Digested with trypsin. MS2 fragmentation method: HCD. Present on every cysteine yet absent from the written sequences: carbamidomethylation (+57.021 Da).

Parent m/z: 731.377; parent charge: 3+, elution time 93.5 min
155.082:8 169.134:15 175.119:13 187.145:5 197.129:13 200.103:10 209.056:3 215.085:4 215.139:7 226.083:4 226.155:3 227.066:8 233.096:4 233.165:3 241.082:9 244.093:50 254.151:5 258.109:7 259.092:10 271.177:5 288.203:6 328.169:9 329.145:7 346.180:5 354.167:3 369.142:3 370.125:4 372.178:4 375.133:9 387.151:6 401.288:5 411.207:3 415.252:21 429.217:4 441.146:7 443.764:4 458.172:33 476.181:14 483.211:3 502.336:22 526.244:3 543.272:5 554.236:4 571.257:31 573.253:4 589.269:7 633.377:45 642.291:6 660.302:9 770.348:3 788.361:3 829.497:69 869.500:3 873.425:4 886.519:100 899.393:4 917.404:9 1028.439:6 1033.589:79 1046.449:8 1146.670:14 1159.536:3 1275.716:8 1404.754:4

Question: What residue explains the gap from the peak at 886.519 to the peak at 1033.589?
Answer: Here the gap is 147.070, a match for phenylalanine (F) with its residue mass of 147.068.

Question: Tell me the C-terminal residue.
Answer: That is arginine (R).

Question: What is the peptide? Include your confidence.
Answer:
1. DQMTIAQEEIFGPVMTIIR | 0.99

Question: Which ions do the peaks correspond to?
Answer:
175.119	y1
288.203	y2
401.288	y3
502.336	y4
633.377	y5
829.497	y7
415.252	y7 2+
886.519	y8
443.764	y8 2+
1033.589	y9
1146.670	y10
1275.716	y11
1404.754	y12
244.093	b2
375.133	b3
476.181	b4
589.269	b5
660.302	b6
788.361	b7
917.404	b8
1046.449	b9
1159.536	b10
271.177	y2-NH3
869.500	y8-NH3
226.083	b2-H2O
227.066	b2-NH3
458.172	b4-H2O
571.257	b5-H2O
642.291	b6-H2O
770.348	b7-H2O
899.393	b8-H2O
1028.439	b9-H2O
155.082	int(GP)
169.134	int(PV-CO)
187.145	int(TI-CO)
197.129	int(PV)
200.103	int(AQ)
215.085	int(MT-H2O)
215.139	int(TI)
233.096	int(MT)
241.082	int(EE-H2O)
254.151	int(GPV)
258.109	int(QE)
259.092	int(EE)
328.169	int(PVM)
329.145	int(AQE)
346.180	int(MTI)
354.167	int(EEI-H2O)
369.142	int(QEE-H2O)
372.178	int(EEI)
387.151	int(QEE)
429.217	int(PVMT)

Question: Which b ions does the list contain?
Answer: b2, b3, b4, b5, b6, b7, b8, b9 and b10.

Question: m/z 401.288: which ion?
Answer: Ion y3 is the peak at m/z 401.288: the last 3 residues (IIR), charge 1+.

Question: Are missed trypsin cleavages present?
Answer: None present.

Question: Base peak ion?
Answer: The ion at m/z 886.519 is y8, corresponding to the last 8 residues (GPVMTIIR), charge 1+.